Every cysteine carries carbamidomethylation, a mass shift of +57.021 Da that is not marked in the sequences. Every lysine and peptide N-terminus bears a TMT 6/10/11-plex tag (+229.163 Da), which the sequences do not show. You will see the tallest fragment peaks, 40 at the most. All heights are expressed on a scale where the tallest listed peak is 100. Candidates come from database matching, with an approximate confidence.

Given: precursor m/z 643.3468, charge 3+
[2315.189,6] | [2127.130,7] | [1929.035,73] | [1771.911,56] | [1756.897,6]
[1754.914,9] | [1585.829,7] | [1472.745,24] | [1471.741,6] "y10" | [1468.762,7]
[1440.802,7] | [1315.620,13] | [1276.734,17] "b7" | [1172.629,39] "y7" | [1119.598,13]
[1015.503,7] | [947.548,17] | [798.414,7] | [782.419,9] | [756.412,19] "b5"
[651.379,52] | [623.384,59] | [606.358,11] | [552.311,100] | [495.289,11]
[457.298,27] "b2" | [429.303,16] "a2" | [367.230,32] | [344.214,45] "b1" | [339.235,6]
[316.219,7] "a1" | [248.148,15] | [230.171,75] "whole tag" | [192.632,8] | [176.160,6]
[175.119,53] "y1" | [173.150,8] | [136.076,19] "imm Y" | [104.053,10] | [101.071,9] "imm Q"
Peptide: NLPSDYKYAQDR
Assignment confidence: 90%
PTMs: only the fixed ones; Molecular formula: C80[13C]8H136N20[15N]2O26; Theoretical neutral mass: 1927.0205 Da; Precursor error: -1.0 ppm; Matched intensity: 36%; Backbone bonds with an ion: 5 of 11; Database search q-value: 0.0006; Protein: Pleckstrin homology domain-containing family A member 7 (PLEKHA7, Q6IQ23); Location: 490-501; Organism: Homo sapiens; Measured neutral mass: 1927.019 Da

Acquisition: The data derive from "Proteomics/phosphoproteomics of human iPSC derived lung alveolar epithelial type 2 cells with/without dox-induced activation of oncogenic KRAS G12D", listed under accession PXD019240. The biological source of the sample is Homo sapiens. The digest was prepared with trypsin. Instrument | Q Exactive HF-X. These are deconvoluted peaks, so an ion of higher charge, the precursor included, can appear at its 1+ m/z.